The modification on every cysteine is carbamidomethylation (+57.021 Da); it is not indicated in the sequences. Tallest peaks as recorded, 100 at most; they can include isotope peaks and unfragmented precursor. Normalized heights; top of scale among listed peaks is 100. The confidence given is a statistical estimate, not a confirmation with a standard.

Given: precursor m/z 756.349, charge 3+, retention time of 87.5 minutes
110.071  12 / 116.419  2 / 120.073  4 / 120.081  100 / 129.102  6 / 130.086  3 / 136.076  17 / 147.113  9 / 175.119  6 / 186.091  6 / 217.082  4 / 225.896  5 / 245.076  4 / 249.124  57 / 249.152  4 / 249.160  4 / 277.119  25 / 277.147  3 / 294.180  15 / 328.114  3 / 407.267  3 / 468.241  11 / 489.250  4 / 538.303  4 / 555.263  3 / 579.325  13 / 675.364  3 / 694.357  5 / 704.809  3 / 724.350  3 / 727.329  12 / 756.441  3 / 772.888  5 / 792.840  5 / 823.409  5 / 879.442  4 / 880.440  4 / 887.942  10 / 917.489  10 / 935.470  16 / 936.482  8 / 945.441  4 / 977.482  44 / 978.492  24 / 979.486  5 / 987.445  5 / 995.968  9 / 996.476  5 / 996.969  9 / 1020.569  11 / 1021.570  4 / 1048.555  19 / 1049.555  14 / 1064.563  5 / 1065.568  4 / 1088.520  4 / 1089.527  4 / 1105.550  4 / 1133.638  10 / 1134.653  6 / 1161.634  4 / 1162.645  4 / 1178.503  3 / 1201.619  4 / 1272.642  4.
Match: FETDETNGTAHFLEHMIFK (secure)
Modifications: none; Chemical formula: C102H147N25O32S; Theoretical neutral mass: 2266.0365 Da; Intensity explained: 51%; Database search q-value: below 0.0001; From protein: Peptidase M16 N-terminal domain-containing protein (A0A3Q7FAU0); Location: 129-147; Species: Solanum lycopersicum
Peak identities: 110.071 immonium H | 120.081 immonium F | 129.102 y1-H2O | 130.086 y1-NH3 | 147.113 y1 | 217.082 internal-TD | 245.076 internal-DE | 249.124 a2 | 277.119 b2 | 294.180 y2 | 407.267 y3 | 538.303 y4 | 675.364 y5 | 772.888 y13++ | 823.409 y14++ | 887.942 y15++ | 917.489 y7 | 945.441 y16++ | 987.445 b17++ | 995.968 y17++ | 996.476 y17++ 13C | 996.969 y17++ 13C2 | 1064.563 y8 | 1065.568 y8 13C | 1201.619 y9 | 1272.642 y10

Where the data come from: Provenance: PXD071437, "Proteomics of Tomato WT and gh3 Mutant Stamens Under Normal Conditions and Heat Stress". This sample is of Solanum lycopersicum origin. Recorded for this sample: strain: Micro-Tom; material: stamens from 10 mm floral buds. Protease for the digest: trypsin. Instrument of acquisition: Q Exactive.